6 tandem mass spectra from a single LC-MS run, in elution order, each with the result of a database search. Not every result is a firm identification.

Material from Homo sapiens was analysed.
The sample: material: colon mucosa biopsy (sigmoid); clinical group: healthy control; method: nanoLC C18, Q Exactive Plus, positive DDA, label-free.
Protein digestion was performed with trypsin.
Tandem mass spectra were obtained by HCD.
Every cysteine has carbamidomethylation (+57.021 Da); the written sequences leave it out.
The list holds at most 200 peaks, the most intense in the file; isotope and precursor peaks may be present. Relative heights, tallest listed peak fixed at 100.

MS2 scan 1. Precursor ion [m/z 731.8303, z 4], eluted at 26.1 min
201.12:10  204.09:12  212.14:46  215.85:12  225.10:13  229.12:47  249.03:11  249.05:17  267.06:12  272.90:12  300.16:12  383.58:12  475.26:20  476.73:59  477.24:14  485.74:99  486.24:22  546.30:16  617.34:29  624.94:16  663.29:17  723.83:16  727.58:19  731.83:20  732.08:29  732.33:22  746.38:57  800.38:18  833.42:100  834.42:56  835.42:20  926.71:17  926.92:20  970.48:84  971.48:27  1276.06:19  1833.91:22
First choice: IDASKNEEDEGHSN(deam)SSPRHSEAATAQR
Est. probability: 0.80
Next best: something else [0.20]
Peak labels: y4 at 475.26; y5 at 546.30; y6 at 617.34; y7 at 746.38; y8 at 833.42; y9 at 970.48; y9++ at 485.74; y15++ at 800.38; b2 at 229.12; b3 at 300.16; b12++ at 663.29; b24++ at 1276.06; y9-H2O++ at 476.73; a2 at 201.12; p-NH3++++ at 727.58; p++++ at 731.83; internal HS at 225.10; y9-H2O++ iso1 at 477.24; y9++ iso1 at 486.24; p++++ iso1 at 732.08; p++++ iso2 at 732.33; y8 iso1 at 834.42; y8 iso2 at 835.42; y9 iso1 at 971.48

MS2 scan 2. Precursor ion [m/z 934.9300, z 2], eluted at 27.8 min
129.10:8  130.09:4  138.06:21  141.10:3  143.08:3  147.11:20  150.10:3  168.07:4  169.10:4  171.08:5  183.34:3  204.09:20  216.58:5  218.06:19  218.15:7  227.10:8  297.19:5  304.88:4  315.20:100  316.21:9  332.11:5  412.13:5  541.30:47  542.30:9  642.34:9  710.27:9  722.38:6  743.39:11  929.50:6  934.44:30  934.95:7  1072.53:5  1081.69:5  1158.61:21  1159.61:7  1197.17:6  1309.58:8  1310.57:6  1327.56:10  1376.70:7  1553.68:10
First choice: GCNPSGHTQSVTTPEPAK isolated at M+1
Est. probability: 0.90
Calculated monoisotopic mass: 1866.8530 Da
Peak labels: y1 at 147.11; y2 at 218.15; y3 at 315.20; y5 at 541.30; y6 at 642.34; y7 at 743.39; y9 at 929.50; y11 at 1158.61; b2 at 218.06; b3 at 332.11; b7 at 710.27; b13 at 1327.56; b15 at 1553.68; y1-H2O at 129.10; y1-NH3 at 130.09; y3-H2O at 297.19; b4-NH3 at 412.13; b13-H2O at 1309.58; b13-NH3 at 1310.57; p++ at 934.44; internal PA-CO at 141.10; internal PA at 169.10; internal PE at 227.10; y3 iso1 at 316.21; y5 iso1 at 542.30; p++ iso1 at 934.95; y11 iso1 at 1159.61

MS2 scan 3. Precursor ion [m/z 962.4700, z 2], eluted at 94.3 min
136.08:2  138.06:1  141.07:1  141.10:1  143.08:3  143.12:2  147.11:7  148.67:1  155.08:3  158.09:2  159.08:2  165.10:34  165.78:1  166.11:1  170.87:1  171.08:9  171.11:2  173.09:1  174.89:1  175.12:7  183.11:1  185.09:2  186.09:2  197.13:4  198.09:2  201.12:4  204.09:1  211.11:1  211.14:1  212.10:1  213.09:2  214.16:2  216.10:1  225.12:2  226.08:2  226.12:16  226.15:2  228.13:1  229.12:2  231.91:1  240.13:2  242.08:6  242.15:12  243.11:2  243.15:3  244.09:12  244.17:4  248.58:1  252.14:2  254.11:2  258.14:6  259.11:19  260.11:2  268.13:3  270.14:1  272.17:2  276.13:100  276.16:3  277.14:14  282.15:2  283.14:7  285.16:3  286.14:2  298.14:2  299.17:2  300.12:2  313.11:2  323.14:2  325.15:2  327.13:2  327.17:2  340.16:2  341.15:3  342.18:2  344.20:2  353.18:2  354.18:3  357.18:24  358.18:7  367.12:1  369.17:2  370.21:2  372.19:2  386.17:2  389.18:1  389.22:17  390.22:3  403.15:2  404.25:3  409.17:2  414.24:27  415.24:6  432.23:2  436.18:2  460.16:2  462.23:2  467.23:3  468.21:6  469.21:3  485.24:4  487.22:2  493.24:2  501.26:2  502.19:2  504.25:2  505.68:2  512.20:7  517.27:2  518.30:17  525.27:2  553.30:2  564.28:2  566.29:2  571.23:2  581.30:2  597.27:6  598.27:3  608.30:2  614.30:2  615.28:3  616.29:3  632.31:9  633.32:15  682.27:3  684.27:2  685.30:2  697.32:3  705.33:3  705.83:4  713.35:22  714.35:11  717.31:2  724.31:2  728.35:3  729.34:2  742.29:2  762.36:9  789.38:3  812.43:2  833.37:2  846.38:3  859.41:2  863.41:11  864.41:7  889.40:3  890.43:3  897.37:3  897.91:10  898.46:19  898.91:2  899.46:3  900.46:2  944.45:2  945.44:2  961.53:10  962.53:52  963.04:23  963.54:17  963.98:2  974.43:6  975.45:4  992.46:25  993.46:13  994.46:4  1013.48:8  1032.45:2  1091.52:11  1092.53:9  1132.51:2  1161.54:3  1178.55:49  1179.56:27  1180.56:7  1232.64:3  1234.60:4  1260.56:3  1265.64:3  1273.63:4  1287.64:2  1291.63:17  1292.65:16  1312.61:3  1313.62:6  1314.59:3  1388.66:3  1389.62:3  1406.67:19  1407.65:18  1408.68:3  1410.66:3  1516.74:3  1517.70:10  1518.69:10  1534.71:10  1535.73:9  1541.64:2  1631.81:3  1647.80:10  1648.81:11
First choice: FQIQDISVETEDNKEK isolated at M+1
Est. probability: 0.90
Calculated monoisotopic mass: 1921.9269 Da
Peak labels: y1 at 147.11; y3 at 404.25; y4 at 518.30; y5 at 633.32; y6 at 762.36; y7 at 863.41; y8 at 992.46; y9 at 1091.52; y10 at 1178.55; y11 at 1291.63; y12 at 1406.67; y13 at 1534.71; b2 at 276.13; b3 at 389.22; b4 at 517.27; b5 at 632.31; b14 at 1647.80; y2-H2O at 258.14; y4-NH3 at 501.26; y5-NH3 at 616.29; y7-NH3 at 846.38; y10-NH3 at 1161.54; y11-H2O at 1273.63; y12-H2O at 1388.66; y13-NH3 at 1517.70; b2-NH3 at 259.11; b3-NH3 at 372.19; b5-NH3 at 615.28; internal IS-H2O at 183.11; internal IS at 201.12; internal QI-CO at 214.16; internal QD-CO at 216.10; internal DI at 229.12; internal QI at 242.15; internal NK at 243.15; internal QD at 244.09; internal IQD at 357.18; internal DNK at 358.18; internal QIQ at 370.21; internal QIQD at 485.24; internal EDNK at 487.22; b2-NH3 iso1 at 260.11; b2 iso1 at 277.14; b3 iso1 at 390.22; y7 iso1 at 864.41; y8 iso1 at 993.46; y8 iso2 at 994.46; y9 iso1 at 1092.53; y10 iso1 at 1179.56; y10 iso2 at 1180.56; b14 iso1 at 1648.81

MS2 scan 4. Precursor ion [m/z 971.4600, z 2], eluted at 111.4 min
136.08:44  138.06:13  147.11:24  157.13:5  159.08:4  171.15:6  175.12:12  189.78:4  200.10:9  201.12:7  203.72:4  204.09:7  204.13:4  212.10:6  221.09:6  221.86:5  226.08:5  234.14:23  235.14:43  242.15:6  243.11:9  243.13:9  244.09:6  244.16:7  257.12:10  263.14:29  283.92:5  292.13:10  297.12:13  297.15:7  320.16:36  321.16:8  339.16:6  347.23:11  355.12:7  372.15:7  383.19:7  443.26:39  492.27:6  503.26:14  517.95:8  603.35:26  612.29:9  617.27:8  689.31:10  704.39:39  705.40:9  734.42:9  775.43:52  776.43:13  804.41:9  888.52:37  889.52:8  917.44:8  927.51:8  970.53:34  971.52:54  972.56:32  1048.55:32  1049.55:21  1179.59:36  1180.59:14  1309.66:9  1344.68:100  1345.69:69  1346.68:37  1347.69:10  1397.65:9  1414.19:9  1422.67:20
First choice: VYGAQNEMCLATQQLSK isolated at M+1
Est. probability: 0.50
Next best: VYGAQ(deam)NEMCLATQQLSK [0.40]
A deamidated peptide is hard to tell from a heavier isotope of the unmodified one.
Peak labels for the leading candidate: y1 at 147.11; y2 at 234.14; y3 at 347.23; y5 at 603.35; y6 at 704.39; y7 at 775.43; y8 at 888.52; y9 at 1048.55; y10 at 1179.59; y12 at 1422.67; b2 at 263.14; b3 at 320.16; a2 at 235.14; internal AQ at 200.10; internal LS at 201.12; internal YG at 221.09; internal NE-H2O at 226.08; internal QL at 242.15; internal QN at 243.11; internal NE at 244.09; internal QQ at 257.12; internal YGA at 292.13; internal QNE at 372.15; immonium Y at 136.08; b3 iso1 at 321.16; y6 iso1 at 705.40; y7 iso1 at 776.43; y8 iso1 at 889.52; y9 iso1 at 1049.55; y10 iso1 at 1180.59

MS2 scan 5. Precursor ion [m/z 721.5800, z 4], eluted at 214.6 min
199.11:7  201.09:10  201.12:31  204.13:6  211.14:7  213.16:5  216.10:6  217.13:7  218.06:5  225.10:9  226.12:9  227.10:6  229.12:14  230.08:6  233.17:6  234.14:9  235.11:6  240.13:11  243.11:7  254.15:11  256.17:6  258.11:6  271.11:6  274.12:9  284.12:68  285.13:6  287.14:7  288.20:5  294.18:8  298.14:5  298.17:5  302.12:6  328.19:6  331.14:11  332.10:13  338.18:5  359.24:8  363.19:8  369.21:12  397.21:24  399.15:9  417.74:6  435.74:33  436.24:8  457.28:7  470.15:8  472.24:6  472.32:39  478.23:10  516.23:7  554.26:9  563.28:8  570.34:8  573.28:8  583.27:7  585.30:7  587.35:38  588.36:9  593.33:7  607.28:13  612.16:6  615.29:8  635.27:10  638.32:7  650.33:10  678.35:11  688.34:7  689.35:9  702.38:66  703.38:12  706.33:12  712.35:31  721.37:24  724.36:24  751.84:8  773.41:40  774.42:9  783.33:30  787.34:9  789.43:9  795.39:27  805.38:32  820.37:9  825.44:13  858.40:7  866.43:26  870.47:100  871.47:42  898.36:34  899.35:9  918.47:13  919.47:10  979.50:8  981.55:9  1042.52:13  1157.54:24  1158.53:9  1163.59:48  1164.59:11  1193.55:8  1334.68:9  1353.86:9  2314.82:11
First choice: VPSSYAEALCGLCGNFN(deam)GDPADDLALR
Est. probability: 0.85
Next best: something else [0.15]
Calculated monoisotopic mass: 2882.2851 Da
Peak labels: y2 at 288.20; y3 at 359.24; y4 at 472.32; y5 at 587.35; y5++ at 294.18; y6 at 702.38; y7 at 773.41; y8 at 870.47; y8++ at 435.74; y10 at 1042.52; y11 at 1157.54; b8 at 805.38; b9 at 918.47; a3 at 256.17; internal DPA at 284.12; internal LCG at 331.14; internal CGN at 332.10; internal DPAD at 399.15; internal PADDLA at 583.27; internal PSSYAE at 635.27; internal DPA iso1 at 285.13; y8++ iso1 at 436.24; y5 iso1 at 588.36; y6 iso1 at 703.38; y8 iso1 at 871.47; b9 iso1 at 919.47; y11 iso1 at 1158.53

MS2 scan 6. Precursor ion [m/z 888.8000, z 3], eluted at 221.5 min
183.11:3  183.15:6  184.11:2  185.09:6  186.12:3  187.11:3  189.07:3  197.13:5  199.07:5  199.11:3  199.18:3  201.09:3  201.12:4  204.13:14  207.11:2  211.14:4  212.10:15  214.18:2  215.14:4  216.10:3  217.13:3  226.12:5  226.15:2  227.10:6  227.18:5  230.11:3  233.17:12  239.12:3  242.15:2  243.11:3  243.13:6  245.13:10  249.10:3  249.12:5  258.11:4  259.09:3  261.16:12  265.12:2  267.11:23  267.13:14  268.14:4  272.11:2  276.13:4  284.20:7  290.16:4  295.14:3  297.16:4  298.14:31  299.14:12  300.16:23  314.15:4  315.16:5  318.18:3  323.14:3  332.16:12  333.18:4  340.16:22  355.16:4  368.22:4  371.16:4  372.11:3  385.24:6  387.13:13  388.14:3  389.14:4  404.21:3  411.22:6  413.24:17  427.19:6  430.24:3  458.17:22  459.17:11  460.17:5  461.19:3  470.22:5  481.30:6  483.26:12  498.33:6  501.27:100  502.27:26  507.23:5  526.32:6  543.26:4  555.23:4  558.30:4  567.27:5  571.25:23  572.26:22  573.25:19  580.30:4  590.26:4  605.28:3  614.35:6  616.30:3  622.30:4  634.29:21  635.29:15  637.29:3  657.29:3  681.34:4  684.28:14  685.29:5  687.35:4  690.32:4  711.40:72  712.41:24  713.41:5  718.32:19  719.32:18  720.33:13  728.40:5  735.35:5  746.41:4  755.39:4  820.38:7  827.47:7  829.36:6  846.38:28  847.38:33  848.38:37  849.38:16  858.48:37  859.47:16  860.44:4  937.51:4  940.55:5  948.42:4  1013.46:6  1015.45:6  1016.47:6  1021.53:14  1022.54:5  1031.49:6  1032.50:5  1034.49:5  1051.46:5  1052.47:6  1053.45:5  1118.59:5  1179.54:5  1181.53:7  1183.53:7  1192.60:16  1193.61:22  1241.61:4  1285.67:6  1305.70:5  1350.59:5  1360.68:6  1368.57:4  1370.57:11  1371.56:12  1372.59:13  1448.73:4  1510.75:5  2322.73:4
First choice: LEGLLLGYGSNVSPNQYFPLPAEGK isolated at M+1
Est. probability: 0.80
Next best: LEGLLLGYGSNVSPN(deam)QYFPLPAEGK [0.05]; something else [0.15]
Peak labels for the leading candidate: y2 at 204.13; y3 at 333.18; y4 at 404.21; y5 at 501.27; y6 at 614.35; y7 at 711.40; y8 at 858.48; y9 at 1021.53; y12 at 1360.68; b2 at 243.13; b3 at 300.16; b4 at 413.24; b5 at 526.32; y2-H2O at 186.12; y2-NH3 at 187.11; y3-H2O at 315.16; y5-H2O at 483.26; b13-H2O at 1285.67; a2 at 215.14; a4 at 385.24; a5 at 498.33; internal AEG at 258.11; internal GLL at 284.20; internal PAE at 298.14; internal PNQ at 340.16; internal PAEG at 355.16; internal LPAE at 411.22; internal SPNQ at 427.19; internal PAE iso1 at 299.14; y5 iso1 at 502.27; y7 iso1 at 712.41; y7 iso2 at 713.41; y9 iso1 at 1022.54